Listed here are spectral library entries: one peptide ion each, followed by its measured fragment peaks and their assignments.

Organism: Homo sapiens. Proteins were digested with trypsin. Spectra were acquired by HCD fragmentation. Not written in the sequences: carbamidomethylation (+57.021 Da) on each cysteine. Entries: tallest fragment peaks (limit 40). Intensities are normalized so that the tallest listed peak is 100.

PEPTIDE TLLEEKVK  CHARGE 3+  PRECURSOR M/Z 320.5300
111.068	3	?
111.075	4	?
129.102	30	y1-18
130.086	5	y1-17
143.118	5	?
147.112	7	y1
149.023	27	?
155.669	3	?
156.138	54	?
169.134	5	?
187.144	100	a2
199.180	33	internal LL-28
201.111	4	?
215.139	41	b2
227.174	4	internal LL
228.172	3	y2-18
230.011	29	?
240.133	6	internal EK-18
241.081	3	?
243.133	17	internal LE
243.156	7	y4-18^2+
246.181	14	y2
249.692	3	?
258.144	8	internal EK
288.050	3	?
307.677	8	y5-18^2+
357.213	8	internal EKV
372.176	4	internal LEE
373.225	19	y6^2+
374.276	6	y3
410.546	4	?
429.763	5	y7^2+
468.244	18	?
485.307	5	y4-18
486.253	10	internal EEKV
503.317	39	y4
614.350	19	y5-18
632.361	57	y5
745.443	7	y6
851.741	4	?
Est. probability: 99%

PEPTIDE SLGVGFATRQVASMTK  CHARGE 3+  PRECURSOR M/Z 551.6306
104.053	4	immonium M
120.081	7	immonium F
129.102	11	y1-18
130.087	4	y1-17
147.113	9	y1
157.098	5	internal GV
173.116	3	?
173.128	100	a2
201.123	23	b2
230.152	4	a3
248.161	14	y2
258.145	18	b3
329.220	3	?
379.200	4	y3
458.759	4	?
466.238	6	y4
528.784	3	?
537.272	3	y5
545.632	3	p-18^3+
546.800	6	y10^2+
566.259	3	?
620.336	4	y11^2+
648.839	38	y12^2+
698.376	9	y13^2+
717.887	6	y14-18^2+
726.884	85	y14^2+
783.431	3	y15^2+
904.466	3	?
916.511	3	?
948.973	3	?
987.542	4	?
1021.536	3	y9
1074.581	5	y10-18
1075.566	3	y10-17
1092.603	3	y10
1205.613	6	?
1214.901	3	?
1271.349	3	?
1307.666	3	?
1662.571	3	?
Est. probability: 99%